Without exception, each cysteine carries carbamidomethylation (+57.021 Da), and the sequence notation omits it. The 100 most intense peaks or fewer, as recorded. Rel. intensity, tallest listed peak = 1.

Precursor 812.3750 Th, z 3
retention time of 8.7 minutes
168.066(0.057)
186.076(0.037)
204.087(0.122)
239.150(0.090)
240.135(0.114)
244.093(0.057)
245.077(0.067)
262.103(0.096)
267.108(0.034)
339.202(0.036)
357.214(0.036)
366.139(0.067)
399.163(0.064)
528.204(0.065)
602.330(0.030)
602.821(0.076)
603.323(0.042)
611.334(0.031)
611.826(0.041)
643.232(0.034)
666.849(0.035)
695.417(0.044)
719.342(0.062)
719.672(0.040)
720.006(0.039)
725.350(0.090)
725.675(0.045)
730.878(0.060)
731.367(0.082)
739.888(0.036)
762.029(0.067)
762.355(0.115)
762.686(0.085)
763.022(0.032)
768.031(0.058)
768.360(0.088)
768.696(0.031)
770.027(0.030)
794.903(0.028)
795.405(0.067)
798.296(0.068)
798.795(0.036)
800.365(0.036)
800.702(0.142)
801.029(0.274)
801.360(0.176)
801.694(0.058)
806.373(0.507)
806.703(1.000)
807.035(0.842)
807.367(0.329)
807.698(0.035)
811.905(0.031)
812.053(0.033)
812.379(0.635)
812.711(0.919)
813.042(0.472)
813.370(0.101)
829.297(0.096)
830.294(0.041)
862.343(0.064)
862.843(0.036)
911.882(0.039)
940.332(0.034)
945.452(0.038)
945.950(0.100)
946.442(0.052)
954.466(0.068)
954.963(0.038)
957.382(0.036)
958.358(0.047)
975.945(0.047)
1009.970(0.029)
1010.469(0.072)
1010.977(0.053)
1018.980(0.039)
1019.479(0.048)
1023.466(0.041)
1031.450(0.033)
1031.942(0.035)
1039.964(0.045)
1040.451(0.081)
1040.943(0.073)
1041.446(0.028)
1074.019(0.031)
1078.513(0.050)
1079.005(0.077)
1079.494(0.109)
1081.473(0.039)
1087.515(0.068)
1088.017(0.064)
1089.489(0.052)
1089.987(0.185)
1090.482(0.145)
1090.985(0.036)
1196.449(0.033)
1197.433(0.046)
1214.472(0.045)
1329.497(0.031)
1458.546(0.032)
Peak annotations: y2+ +QD (262.10); y3+ +H (399.16); y4+ +E (528.20); y5+ +D (643.23); y7+ +GE (829.30); y10+ +QQ(deam)Q (1214.47); y11+ +D (1329.50); y12+ +E (1458.55); y13++ +H (798.30); y14++ +K (862.34); y15++ +V (911.88); y16++ +K (975.95); y17++ +E (1040.45); y18++ +V (1089.99); b10++ (611.33); b12++ +QQ(deam) (739.89); b16++ (954.47); b17++ +E (1018.98); b18++ +H (1087.52); y2-H2O+ (244.09); y2-NH3+ (245.08); y8-NH3+ (940.33); y10-H2O+ (1196.45); y10-NH3+ (1197.43); y17-H2O++ (1031.45); b2-H2O+ (239.15); b2-NH3+ (240.14); b3-NH3+ (339.20); b6-NH3+ (695.42); b10-H2O++ (602.33); b10-NH3++ (602.82); b11-NH3++ (666.85); b12-H2O++ (730.88); b12-NH3++ (731.37); b13-H2O++ (794.90); b13-NH3++ (795.41); b16-H2O++ (945.45); b16-NH3++ (945.95); b17-H2O++ (1009.97); b17-NH3++ (1010.47); b18-H2O++ (1078.51); b18-NH3++ (1079.01); parent-H2O+++ (806.37); parent-NH3+++ (806.70); parent+++ (812.38); int(HE) (267.11); int(KVE) (357.21); b10-NH3++ 13C (603.32); y13++ 13C (798.80); parent-NH3+++ 13C (807.04); parent-NH3+++ 13C2 (807.37); parent-NH3+++ 13C3 (807.70); parent+++ 13C (812.71); parent+++ 13C2 (813.04); parent+++ 13C3 (813.37); y7+ 13C (830.29); y14++ 13C (862.84); b16++ 13C (954.96); b17-NH3++ 13C (1010.98); b17++ 13C (1019.48); y17++ 13C (1040.94); y17++ 13C2 (1041.45); b18++ 13C (1088.02); y18++ 13C (1090.48); y18++ 13C2 (1090.99)
Proposed peptide: QKVEKVKHEDQQ(deam)QGEDEHQD, 0.70; else QKVEKVKHEDQQQ(deam)GEDEHQD, 0.15; else QKVEKVKHEDQ(deam)QQGEDEHQD, 0.10
Protein match: Beta-casein (CSN2, P05814)
Species: Homo sapiens
Measured neutral mass: 2434.103 Da

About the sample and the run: This one is from Homo sapiens. Sample conditions: material: breast milk. Fragmentation | HCD.